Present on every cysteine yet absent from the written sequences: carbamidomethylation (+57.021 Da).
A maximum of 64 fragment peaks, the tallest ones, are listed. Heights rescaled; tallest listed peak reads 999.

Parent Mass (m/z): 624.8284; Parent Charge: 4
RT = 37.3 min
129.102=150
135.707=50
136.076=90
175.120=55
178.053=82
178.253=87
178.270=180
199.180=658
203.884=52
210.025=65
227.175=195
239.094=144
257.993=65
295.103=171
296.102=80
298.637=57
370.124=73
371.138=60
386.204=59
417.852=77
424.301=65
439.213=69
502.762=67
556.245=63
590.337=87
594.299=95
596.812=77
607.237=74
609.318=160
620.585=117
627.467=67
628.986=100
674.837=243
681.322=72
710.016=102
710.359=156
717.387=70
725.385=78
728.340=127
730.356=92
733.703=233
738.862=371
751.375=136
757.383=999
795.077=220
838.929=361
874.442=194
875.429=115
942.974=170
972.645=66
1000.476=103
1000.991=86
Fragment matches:
m/z 175.120: y1
m/z 199.180: a2
m/z 227.175: b2
m/z 386.204: internal-AAKD
m/z 502.762: y9^2
m/z 590.337: y5
m/z 609.318: y11^2
m/z 620.585: precursor-17^4
m/z 628.986: y17^3
m/z 674.837: y12^2
m/z 710.016: y19^3
m/z 730.356: y13-17^2
m/z 733.703: y20^3
m/z 738.862: y13^2
m/z 757.383: y21^3
m/z 795.077: y22^3
m/z 838.929: y15^2
m/z 874.442: y16^2
m/z 942.974: y17^2
m/z 1000.476: y18^2
Call: IIAAKDHASIQMNVAEVDRTTGR
Estimated confidence: secure, 99%
Modified residues: none; Chemical formula: C104H178N34O35S; Precursor error: -2.8 ppm; Intensity explained: 61%; Bond coverage: 14 of 22; Order not fixed by the main ion series: S9-I10, N13-V14, A15-D18, R19-G22

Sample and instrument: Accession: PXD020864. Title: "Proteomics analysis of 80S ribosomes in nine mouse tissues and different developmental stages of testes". The biological material was derived from Mus musculus. Proteolytic enzyme: trypsin. Spectra were recorded on Orbitrap Fusion Lumos using HCD fragmentation.